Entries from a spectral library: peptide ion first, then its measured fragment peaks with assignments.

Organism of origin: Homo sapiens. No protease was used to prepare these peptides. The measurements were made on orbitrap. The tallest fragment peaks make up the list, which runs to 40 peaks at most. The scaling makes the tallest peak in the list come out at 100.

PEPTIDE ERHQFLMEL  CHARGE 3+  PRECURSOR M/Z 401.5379
83.718  4%
84.045  14% "E-H2O immonium"
84.081  4%
86.097  85% "L/I immonium"
88.076  16%
97.065  4%
100.113  22%
102.055  17% "a1"
104.053  14% "M immonium"
120.081  22% "F immonium"
123.081  7%
129.102  5%
130.812  5%
130.826  4%
132.102  37% "y1"
169.086  6%
173.128  4%
196.133  6%
201.123  6%
243.134  10% "y2-H2O"
261.090  4% "ME internal"
331.165  4%
367.175  6%
383.253  6%
384.203  8%
393.249  11%
423.249  5%
551.268  32% "b4"
661.376  6%
670.340  34% "a5"
680.324  9% "b5-H2O"
689.372  11%
698.336  100% "b5"
765.419  5%
769.365  4%
783.427  42% "a6"
793.413  10% "b6-H2O"
802.309  4%
811.420  95% "b6"
942.461  17% "b7"
Chance of being right: 99%

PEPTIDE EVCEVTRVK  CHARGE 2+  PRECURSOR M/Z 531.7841
120.081  4%
129.103  19% "y1-H2O"
130.087  3% "y1-NH3"
136.076  4%
138.092  3%
147.113  3% "y1"
156.102  4%
175.120  4%
183.113  29%
201.124  56% "a2"
205.065  3% "CE-CO internal"
211.108  6% "b2-H2O"
229.119  6% "b2"
233.060  11% "CE internal"
241.130  3%
314.118  10% "b3-H2O"
332.128  4% "b3"
357.223  4% "y6-H2O++"
375.236  3%
402.284  4% "y3"
474.305  3%
476.285  3%
486.305  3% "y4-NH3"
503.331  25% "y4"
585.380  3%
589.278  6%
602.400  29% "y5"
662.386  4%
688.347  3%
706.357  11%
713.433  5% "y6-H2O"
731.443  20% "y6"
799.376  3% "b7-H2O"
816.443  5% "y7-H2O"
817.429  12% "y7-NH3"
834.452  100% "y7"
847.468  3%
933.525  3% "y8"
1044.552  5%
1061.553  18%
Chance of being right: 99%

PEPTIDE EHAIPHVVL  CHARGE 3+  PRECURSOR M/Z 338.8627
72.081  26% "V immonium"
83.716  5%
83.722  5%
86.097  100% "L/I immonium"
87.045  4%
89.060  10%
100.113  9%
103.076  4%
109.065  3%
120.081  7%
123.081  6%
132.102  22% "y1"
139.075  3%
153.055  3%
155.070  4%
157.134  6%
167.082  6%
169.086  5%
173.129  4%
195.102  4%
203.103  6%
219.135  14%
252.910  3%
278.925  15%
279.121  5%
303.158  5%
321.170  5%
321.219  3%
322.035  15%
329.602  5%
428.089  3%
548.285  4% "b5"
639.335  14%
641.254  6%
657.346  14% "a6"
667.332  31% "b6-H2O"
685.342  76% "b6"
766.397  9% "b7-H2O"
768.298  4%
784.410  21% "b7"
Chance of being right: 95%